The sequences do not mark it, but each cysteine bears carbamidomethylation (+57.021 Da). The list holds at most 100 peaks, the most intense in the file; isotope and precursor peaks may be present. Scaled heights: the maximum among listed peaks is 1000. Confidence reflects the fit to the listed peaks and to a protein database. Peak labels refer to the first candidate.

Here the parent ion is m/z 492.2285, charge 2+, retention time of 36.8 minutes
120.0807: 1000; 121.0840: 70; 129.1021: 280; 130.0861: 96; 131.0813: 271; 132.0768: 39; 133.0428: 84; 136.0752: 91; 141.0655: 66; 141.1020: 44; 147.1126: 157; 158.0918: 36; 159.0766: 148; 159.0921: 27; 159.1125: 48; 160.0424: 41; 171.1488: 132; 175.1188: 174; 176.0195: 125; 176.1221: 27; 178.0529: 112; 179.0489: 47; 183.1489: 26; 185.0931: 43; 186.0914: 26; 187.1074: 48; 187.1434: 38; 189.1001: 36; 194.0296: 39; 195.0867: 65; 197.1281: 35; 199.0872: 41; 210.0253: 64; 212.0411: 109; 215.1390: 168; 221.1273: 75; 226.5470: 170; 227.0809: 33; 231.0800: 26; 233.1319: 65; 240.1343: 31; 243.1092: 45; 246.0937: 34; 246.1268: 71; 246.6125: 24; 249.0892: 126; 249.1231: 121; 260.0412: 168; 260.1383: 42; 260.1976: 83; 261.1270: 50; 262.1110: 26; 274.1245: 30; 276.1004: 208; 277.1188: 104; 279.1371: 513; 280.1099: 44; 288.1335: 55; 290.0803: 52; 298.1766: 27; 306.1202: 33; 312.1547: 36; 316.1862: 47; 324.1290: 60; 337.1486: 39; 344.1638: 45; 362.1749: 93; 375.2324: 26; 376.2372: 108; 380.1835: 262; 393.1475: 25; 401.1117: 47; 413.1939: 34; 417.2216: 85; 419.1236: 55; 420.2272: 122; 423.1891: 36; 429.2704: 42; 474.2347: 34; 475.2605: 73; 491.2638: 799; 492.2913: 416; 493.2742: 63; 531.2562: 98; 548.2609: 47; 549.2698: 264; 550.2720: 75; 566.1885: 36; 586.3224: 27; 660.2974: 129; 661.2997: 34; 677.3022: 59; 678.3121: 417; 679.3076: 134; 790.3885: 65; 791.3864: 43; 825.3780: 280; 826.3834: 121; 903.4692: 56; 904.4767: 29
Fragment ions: 120.0807 [imm. F] | 678.3121 [y5+] | 129.1021 [y1-H2O+] | 825.3780 [y6+] | 131.0813 [a2+] | 549.2698 [y4+] | 147.1126 [y1+] | 159.0766 [b2+] | 660.2974 [y5-H2O+] | 420.2272 [y3+] | 826.3834 [y6+ 13C] | 531.2562 [y4-H2O+] | 130.0861 [y1-NH3+] | 133.0428 [imm. C(cam)] | 260.1976 [y2+] | 550.2720 [y4+ 13C] | 121.0840 [imm. F 13C] | 141.0655 [b2-H2O+] | 288.1335 [b3-H2O+] | 419.1236 [int EEC] | 401.1117 [int EEC-H2O] | 566.1885 [int FEEC] | 661.2997 [y5-H2O+ 13C] | 413.1939 [y6++]
Best hit: GTFEECLK
Est. probability: 0.99
Modifications: only the fixed ones
Theoretical neutral mass: 982.4430 Da
Intensity explained: 38%
Precursor neutral mass: 982.442 Da

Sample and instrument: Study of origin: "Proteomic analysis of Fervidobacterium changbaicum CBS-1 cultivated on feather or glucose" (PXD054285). Species: Fervidobacterium changbaicum. Comparative shotgun proteomics of the thermophilic bacterium Fervidobacterium changbaicum CBS-1 grown anaerobically on chicken feather or glucose as sole carbon source. Cellular proteome and exoproteome were analysed to find enzymes involved in feather keratin degradation. The sample: strain: CBS-1; genome: CP026721. The peptides come from proteins digested with trypsin. The measurements were made on Orbitrap Exploris 480.